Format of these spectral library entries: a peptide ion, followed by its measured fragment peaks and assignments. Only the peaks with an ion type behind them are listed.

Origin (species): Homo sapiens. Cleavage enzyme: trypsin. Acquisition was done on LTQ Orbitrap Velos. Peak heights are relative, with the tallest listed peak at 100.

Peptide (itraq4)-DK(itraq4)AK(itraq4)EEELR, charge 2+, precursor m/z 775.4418
```text
1290.752:7 "y(8)"
1262.684:11 "b(7)"
1234.694:5 "a(7)"
1133.650:7 "b(6)"
1018.555:5 "y(7)"
1004.595:5 "b(5)"
947.522:6 "y(6)"
875.563:7 "b(4)"
847.568:4 "a(4)"
766.934:4 "parent-NH3^2+"
688.389:7 "b(8)^2+"
675.326:9 "y(5)"
645.881:60 "y(8)^2+"
631.848:21 "b(7)^2+"
603.369:8 "b(3)"
575.375:4 "a(3)"
567.327:19 "b(6)^2+"
546.284:23 "y(4)"
532.330:10 "b(2)"
502.805:10 "b(5)^2+"
438.288:5 "b(4)^2+"
417.243:19 "y(3)"
288.201:100 "y(2)"
271.175:10 "y(2)-NH3"
260.134:9 "b(1)"
175.118:69 "y(1)"
158.091:10 "y(1)-NH3"
157.107:5 "y(1)-H2O"
145.107:12 "tag ion"
112.086:4 "imm R-NH3"
```
Probability: 0.99

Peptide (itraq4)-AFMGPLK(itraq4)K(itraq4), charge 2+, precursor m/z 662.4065
```text
1108.673:4 "y(7)"
961.606:20 "y(6)"
830.565:73 "y(5)"
773.544:52 "y(4)"
761.406:4 "b(6)"
733.408:4 "a(6)"
676.492:15 "y(3)"
563.408:97 "y(2)"
551.273:22 "b(4)"
540.359:28 "internal GPLK(itraq4)"
494.251:15 "b(3)"
483.337:9 "internal PLK(itraq4)"
481.306:6 "y(6)^2+"
466.258:22 "a(3)"
415.786:14 "y(5)^2+"
387.272:11 "y(4)^2+"
386.289:4 "internal LK(itraq4)"
363.212:78 "b(2)"
335.218:27 "a(2)"
291.213:85 "y(1)"
286.120:8 "internal MGP"
216.145:100 "b(1)"
188.150:59 "a(1)"
155.080:5 "internal GP"
145.106:87 "tag ion"
120.080:6 "imm F"
```
Probability: 0.99

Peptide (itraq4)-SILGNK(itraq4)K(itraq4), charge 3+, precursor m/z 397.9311
```text
734.481:6 "y(4)"
515.341:5 "b(4)"
480.827:10 "y(6)^2+"
424.285:21 "y(5)^2+"
367.745:15 "y(4)^2+"
345.226:6 "b(2)"
291.216:100 "y(1)"
232.142:9 "b(1)"
145.108:32 "tag ion"
```
Probability: 0.99